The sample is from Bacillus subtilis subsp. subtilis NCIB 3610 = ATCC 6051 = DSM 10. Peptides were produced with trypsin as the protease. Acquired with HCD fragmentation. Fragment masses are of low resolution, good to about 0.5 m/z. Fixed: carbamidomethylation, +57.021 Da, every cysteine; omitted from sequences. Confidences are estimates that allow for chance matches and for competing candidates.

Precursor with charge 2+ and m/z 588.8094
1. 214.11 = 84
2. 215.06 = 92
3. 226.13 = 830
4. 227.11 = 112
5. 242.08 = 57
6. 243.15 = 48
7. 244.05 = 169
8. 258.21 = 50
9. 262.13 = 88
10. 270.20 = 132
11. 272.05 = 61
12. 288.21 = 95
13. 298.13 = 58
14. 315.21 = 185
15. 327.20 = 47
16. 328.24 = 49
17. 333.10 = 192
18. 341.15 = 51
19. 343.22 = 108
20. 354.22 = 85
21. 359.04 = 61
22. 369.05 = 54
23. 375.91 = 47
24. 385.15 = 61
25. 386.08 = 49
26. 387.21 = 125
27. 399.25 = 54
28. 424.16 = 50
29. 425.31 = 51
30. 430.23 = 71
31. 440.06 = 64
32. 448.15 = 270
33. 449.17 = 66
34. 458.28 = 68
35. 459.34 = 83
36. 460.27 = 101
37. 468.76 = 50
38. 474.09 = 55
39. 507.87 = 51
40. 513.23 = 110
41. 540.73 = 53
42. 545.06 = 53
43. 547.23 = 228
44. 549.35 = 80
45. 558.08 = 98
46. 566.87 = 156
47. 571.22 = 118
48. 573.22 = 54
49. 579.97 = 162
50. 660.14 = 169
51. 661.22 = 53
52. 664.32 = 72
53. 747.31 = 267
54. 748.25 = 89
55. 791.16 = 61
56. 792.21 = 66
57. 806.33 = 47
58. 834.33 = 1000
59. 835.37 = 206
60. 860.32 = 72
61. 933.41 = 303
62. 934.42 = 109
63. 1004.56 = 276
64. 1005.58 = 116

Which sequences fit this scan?
ATAVSSIVDADK
Confidence: near certain, 99%
Could also be: none

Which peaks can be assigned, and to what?
262.13 y2 +DK | 333.10 y3 +A | 448.15 y4 +D | 547.23 y5 +V | 660.14 y6 +I | 747.31 y7 +S | 834.33 y8 +S | 933.41 y9 +V | 1004.56 y10 +A | 244.05 b3 +ATA | 343.22 b4 +V | 430.23 b5 +S | 226.13 b3-H2O | 579.97 parent-H2O^2 | 449.17 y4+i | 661.22 y6+i | 748.25 y7+i | 835.37 y8+i | 934.42 y9+i | 1005.58 y10+i

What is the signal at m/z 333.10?
The annotation at m/z 333.10 is y3, which stands for the last 3 residues (ADK), charge 1+.

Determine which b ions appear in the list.
b3, b4 and b5.